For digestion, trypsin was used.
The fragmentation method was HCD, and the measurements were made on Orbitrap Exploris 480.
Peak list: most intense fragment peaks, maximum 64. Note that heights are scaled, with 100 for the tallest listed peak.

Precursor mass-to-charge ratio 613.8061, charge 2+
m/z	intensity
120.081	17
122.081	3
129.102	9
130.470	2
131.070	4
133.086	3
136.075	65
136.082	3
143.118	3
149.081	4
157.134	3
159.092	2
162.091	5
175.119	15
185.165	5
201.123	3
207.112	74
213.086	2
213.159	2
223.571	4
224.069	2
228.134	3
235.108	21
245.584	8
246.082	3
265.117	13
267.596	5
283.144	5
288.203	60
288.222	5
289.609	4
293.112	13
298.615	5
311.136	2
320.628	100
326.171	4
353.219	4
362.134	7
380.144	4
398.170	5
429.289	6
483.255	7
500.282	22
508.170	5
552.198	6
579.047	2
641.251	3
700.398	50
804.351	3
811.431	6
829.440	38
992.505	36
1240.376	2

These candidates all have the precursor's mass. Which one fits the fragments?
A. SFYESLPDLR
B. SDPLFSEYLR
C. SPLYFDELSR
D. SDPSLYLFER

Candidate A.

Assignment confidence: very strong
Matched peaks:
120.081: Imm-F
136.075: Imm-Y
175.119: y1
201.123: int(SL)
207.112: a2
213.086: int(PD)
235.108: b2
265.117: int(YE-CO)
288.203: y2
293.112: int(YE)
326.171: int(LPD)
362.134: int(YES-H2O)
380.144: int(YES)
398.170: b3
483.255: y4-NH3
500.282: y4
700.398: y6
811.431: y7-H2O
829.440: y7
992.505: y8